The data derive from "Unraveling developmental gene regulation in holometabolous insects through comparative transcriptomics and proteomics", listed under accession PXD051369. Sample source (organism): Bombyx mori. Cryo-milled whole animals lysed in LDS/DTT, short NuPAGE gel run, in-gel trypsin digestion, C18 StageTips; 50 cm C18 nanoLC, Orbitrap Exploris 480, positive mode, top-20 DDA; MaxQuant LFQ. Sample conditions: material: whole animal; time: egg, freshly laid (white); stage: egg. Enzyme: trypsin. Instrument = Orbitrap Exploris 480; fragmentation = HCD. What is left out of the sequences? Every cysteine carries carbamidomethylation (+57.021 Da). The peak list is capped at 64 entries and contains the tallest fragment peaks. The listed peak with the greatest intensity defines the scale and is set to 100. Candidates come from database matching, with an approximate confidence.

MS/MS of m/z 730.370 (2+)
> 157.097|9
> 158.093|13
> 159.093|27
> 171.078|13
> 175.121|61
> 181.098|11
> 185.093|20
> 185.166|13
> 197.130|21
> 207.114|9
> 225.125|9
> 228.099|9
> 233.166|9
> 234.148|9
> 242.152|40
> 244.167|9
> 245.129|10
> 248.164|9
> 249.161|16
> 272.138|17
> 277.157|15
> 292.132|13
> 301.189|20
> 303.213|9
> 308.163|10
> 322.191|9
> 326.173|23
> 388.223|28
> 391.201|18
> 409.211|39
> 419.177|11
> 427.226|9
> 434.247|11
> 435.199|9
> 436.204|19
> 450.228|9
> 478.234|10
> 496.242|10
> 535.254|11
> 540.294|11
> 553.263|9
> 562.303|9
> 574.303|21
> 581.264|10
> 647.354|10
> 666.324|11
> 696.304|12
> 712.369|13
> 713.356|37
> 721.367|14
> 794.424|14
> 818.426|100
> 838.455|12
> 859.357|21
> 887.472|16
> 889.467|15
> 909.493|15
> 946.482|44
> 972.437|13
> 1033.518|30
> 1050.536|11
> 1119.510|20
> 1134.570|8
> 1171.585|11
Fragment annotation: y2 +PK = 244.17; y3 +G = 301.19; y4 +S = 388.22; y5 +W = 574.30; y6 +F = 721.37; y7 +P = 818.43; y8 +A = 889.47; y9 +G = 946.48; y10 +S = 1033.52; y11 +T = 1134.57; b2 +[Gln->pyro-Glu]-QL = 225.13; b3 +T = 326.17; b4 +T = 427.23; b2-H2O = 207.11; b3-H2O = 308.16; b4-H2O = 409.21; b5-H2O = 496.24; b6-H2O = 553.26; a2 = 197.13; PF internal = 245.13; imm W = 159.09
Plausible peptides:
1) [Gln->pyro-Glu]-QLTTSGAPFWSGPK: 99%
Theoretical neutral mass: 1458.7143 Da; Intensity explained: 42%; Backbone bonds with an ion: 11 of 13; Precursor neutral mass: 1458.725 Da; Residues whose order the peaks leave open: Q1-L2, P13-K14